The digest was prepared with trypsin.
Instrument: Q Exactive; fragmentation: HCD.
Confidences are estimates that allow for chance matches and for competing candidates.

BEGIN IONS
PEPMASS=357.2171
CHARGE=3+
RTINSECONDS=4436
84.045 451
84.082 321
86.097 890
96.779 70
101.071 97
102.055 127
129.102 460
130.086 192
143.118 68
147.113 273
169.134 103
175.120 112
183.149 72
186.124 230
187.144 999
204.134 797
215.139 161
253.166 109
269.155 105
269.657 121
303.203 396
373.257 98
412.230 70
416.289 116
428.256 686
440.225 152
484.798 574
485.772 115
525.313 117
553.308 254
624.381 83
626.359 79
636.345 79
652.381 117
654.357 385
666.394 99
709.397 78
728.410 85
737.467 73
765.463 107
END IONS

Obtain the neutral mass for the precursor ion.
Computed: 1068.629 Da. Method: (m/z − 1.00728) × 3.

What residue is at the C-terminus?
Lysine, written K.

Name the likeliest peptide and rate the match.
TVRPAEIVGK
Conf.: very strong, 99%

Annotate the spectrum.
m/z 84.045: immonium E-H2O
m/z 84.082: immonium K-NH3
m/z 86.097: immonium L/I
m/z 102.055: immonium E
m/z 129.102: y1-H2O
m/z 130.086: y1-NH3
m/z 147.113: y1
m/z 186.124: y2-H2O
m/z 204.134: y2
m/z 303.203: y3
m/z 416.289: y4
m/z 484.798: y9²⁺
m/z 525.313: b5
m/z 626.359: a6
m/z 636.345: b6-H2O
m/z 654.357: b6

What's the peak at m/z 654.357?
m/z 654.357 is labelled b6, which refers to the first 6 residues (TVRPAE), charge 1+.

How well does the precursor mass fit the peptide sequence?
Calculated m/z 357.2170 implies an error of +0.3 ppm.

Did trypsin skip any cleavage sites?
No missed sites.

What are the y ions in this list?
y1, y2, y3, y4 and y9.